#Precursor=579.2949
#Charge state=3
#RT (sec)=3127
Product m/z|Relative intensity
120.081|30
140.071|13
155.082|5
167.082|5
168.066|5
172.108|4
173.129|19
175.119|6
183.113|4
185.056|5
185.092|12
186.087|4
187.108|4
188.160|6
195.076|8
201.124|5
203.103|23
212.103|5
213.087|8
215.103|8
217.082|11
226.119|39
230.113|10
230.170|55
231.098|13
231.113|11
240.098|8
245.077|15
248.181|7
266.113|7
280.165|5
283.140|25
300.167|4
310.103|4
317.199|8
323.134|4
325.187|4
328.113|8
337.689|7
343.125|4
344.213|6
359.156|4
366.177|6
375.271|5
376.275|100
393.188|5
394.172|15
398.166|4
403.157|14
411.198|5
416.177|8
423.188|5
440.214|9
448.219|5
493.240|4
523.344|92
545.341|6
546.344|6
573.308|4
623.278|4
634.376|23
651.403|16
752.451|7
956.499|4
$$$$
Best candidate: TEQGPQVDETQFK[+229.1629] [firm, 99%]
PTMs: a TMT 6/10/11-plex tag on K13
Chemical formula: C72[13C]4H119N18[15N]O27
Share of listed intensity explained: 68%
Backbone bonds with an ion: 7 of 12
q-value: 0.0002
Protein: Aldehyde dehydrogenase, mitochondrial (Aldh2, P47738)
Protein positions: 358-370
Precursor neutral mass: 1734.863 Da
Order taken from the database: T1-E2, P5-E9
Ion assignments:
y1 376.275
y2 523.344
y3 651.403
y4 752.451
b2 231.098
b3 359.156
b4 416.177
y3-NH3 634.376
b2-H2O 213.087
b4-H2O 398.166
b6-H2O 623.278
a2 203.103
GP internal 155.082
QG internal 186.087
VD-CO internal 187.108
TQ-H2O internal 212.103
VD internal 215.103
DE-CO internal 217.082
PQ internal 226.119
TQ internal 230.113
DE internal 245.077
QGP internal 283.140
PQV internal 325.187
QGPQ internal 411.198
PQVD internal 440.214
Imm-F 120.081
cleaved tag 230.170

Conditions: The biological material was derived from Mus musculus. Recorded for this sample: material: liver. Protease used: trypsin. The instrument was Q Exactive HF.